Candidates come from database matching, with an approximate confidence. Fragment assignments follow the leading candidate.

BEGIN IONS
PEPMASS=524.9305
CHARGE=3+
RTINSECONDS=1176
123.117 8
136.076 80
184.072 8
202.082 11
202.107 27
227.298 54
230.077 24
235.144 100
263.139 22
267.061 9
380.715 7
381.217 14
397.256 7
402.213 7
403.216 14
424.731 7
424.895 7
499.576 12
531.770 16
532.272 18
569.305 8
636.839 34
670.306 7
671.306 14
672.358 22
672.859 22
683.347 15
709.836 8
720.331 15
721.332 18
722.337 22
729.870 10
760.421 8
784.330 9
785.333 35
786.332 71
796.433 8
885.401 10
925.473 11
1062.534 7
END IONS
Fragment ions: y3 +HLK 397.256 | y5 +GD 569.305 | y6 +N 683.347 | y7 +I 796.433 | y8 +E 925.473 | y9 +H 1062.534 | y9++ 531.770 | y11++ +PL 636.839 | y11+++ 424.895 | y12++ +A 672.358 | y13++ +D 729.870 | b2 +ND 230.077 | a2 202.082 | y9++ isotope 532.272 | y12++ isotope 672.859
ID: NDAPLHEINGDHLK, 0.99
Modified residues: none
Chemical formula: C67H105N21O23
Intensity explained: 27%
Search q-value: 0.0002
Protein match: Glypican-4 (GPC4, O75487)
Location: 45-58
Organism: Homo sapiens
Observed mass: 1571.770 Da
Residues whose order the peaks leave open: P4-L5, G10-D11, H12-K14

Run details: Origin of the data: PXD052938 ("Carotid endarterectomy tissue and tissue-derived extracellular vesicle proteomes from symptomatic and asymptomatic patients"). The specimen is from Homo sapiens. Digested with trypsin. Fragmentation was carried out by HCD, with Orbitrap Exploris 480 as the instrument.